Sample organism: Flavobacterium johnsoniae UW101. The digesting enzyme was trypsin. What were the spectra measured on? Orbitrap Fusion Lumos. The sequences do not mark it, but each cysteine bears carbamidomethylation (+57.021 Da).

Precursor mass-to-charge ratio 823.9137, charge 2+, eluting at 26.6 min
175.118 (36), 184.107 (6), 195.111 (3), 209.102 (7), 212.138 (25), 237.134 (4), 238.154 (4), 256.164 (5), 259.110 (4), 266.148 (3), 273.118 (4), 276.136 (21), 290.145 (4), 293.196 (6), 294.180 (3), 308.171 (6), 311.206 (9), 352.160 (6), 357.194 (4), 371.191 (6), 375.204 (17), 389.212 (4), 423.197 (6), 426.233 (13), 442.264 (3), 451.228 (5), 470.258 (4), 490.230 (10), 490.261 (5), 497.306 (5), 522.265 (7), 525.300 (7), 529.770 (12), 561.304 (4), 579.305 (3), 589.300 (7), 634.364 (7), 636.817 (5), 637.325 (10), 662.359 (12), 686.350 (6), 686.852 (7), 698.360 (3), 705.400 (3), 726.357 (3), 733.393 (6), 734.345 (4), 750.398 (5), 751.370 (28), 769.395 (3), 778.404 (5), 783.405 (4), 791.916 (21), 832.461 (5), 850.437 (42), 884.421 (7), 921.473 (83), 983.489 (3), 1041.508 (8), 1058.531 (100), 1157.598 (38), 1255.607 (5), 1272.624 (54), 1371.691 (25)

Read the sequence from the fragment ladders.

Given a precursor m/z of 823.9137 and a charge of 2+, the neutral mass equals 1645.813 Da.

y series from the C-terminal end, starting value H2O + H+ (19.018):
y1 175.118: +156.100 = R
y2 290.145: +115.027 = D
y3 389.212: +99.067 = V
y4 490.261: +101.049 = T
y5 637.325: +147.064 = F
y6 751.370: +114.045 = N
y7 850.437: +99.067 = V
y8 921.473: +71.036 = A
y9 1058.531: +137.058 = H
y11 1272.624: +214.093 = maybe D + V; order not shown
y12 1371.691: +99.067 = V
Remaining mass between the last y ion and MH+: 275.13 = maybe F + Q, or K + M(+15.99); order not shown

The b-ion series, read from the N-terminus, with a start of 1.007 (one proton):
b2 276.136: +275.129 = maybe F + Q, or K + M(+15.99); order not shown
b3 375.204: +99.068 = V
b4 490.230: +115.026 = D
b5 589.300: +99.070 = V
b6 726.357: +137.057 = H

From these steps alone: [gap 275.129]VDVHAVNFTVDR.

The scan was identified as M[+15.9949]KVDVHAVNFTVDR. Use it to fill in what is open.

Gap 275.129 -> M[+15.9949]K (275.130)
Whole peptide: calculated 1645.825 Da, measured 1645.813.

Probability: 0.99
Ion assignments: y9 1058.531 | y8 921.473 | y11 1272.624 | y7 850.437 | y1 175.118 | y6 751.370 | b2-CH4SO 212.138 | y12 1371.691 | b2 276.136 | parent-CH4SO++ 791.916 | b3 375.204 | b4-CH4SO 426.233 | y9++ 529.770 | b6-CH4SO 662.359 | b4 490.230 | y5 637.325 | b3-CH4SO 311.206 | y9-NH3 1041.508 | internal-HA 209.102 | b5-CH4SO 525.300 | y12++ isotope 686.852 | b5 589.300 | b7-CH4SO 733.393 | internal-DVH 352.160 | internal-DVHA 423.197 | internal-VHA 308.171 | y12++ 686.350 | y13++ 750.398 | y4 490.261 | y11++ 636.817 | internal-VDVH 451.228 | b8-CH4SO 832.461 | y11-NH3 1255.607 | y3 389.212 | y2 290.145 | b3-H2O 357.194 | b2-NH3 259.110 | internal-VH 237.134 | a5 561.304 | y2-NH3 273.118 | y6-NH3 734.345 | y10++ 579.305 | b6 726.357 | internal-KVDV 442.264 | a6 698.360